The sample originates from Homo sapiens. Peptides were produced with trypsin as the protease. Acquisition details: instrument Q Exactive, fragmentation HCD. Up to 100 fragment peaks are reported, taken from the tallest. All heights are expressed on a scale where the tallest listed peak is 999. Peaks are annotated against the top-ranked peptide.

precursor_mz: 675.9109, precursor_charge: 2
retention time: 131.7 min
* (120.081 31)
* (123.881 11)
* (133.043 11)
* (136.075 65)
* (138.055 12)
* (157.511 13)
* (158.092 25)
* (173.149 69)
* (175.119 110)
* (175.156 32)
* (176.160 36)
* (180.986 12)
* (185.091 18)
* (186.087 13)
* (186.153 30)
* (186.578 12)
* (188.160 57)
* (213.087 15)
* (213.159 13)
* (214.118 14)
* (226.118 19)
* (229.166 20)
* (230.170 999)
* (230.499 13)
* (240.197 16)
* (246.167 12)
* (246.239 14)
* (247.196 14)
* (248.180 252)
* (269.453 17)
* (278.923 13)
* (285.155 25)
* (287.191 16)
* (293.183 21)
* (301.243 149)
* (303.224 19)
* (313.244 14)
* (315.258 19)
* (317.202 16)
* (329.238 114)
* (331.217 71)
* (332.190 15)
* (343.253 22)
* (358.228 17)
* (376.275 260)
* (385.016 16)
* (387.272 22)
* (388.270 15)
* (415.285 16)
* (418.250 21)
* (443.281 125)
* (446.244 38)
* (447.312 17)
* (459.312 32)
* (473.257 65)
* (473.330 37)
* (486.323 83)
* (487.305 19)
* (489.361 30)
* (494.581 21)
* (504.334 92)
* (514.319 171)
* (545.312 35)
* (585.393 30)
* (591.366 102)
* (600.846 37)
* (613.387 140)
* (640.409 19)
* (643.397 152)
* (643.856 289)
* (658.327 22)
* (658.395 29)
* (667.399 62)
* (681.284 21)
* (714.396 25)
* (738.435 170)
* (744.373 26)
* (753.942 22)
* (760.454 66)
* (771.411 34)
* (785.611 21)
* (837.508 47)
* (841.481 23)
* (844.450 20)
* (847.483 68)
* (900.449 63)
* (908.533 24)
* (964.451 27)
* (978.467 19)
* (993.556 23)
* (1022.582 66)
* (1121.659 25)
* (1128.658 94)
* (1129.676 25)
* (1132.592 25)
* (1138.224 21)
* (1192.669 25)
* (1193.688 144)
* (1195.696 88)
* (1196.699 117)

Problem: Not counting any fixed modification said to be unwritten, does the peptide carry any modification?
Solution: Yes, report a TMT 6/10/11-plex tag on the N-terminus and a TMT 6/10/11-plex tag on K8.

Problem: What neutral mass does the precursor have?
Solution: 1349.807 Da, found by subtracting 1.00728 from the m/z and multiplying the difference by 2.

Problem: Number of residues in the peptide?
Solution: Peptide length = 8 residues.

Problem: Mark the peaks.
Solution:
376.275: y1 +K[+229.1629]
504.334: y2 +Q
591.366: y3 +S
738.435: y4 +F
837.508: y5 +V
908.533: y6 +A
1022.582: y7 +N
329.238: b1 +[+229.1629]-V
443.281: b2 +N
514.319: b3 +A
613.387: b4 +V
760.454: b5 +F
847.483: b6 +S
487.305: y2-NH3
301.243: a1
415.285: a2
486.323: a3
585.393: a4
667.399: p-NH3^2
285.155: internal NAV
120.081: immonium F
230.170: tag ion

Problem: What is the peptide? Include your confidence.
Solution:
  [+229.1629]-VNAVFSQK[+229.1629] [99%]

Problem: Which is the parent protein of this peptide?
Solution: MyoD family inhibitor domain-containing protein (MDFIC, Q9P1T7), residues 151 to 158.

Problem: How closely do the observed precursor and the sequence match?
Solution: Calculated m/z 675.9109 implies an error of 0.0 ppm.

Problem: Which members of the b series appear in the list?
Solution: b1, b2, b3, b4, b5 and b6.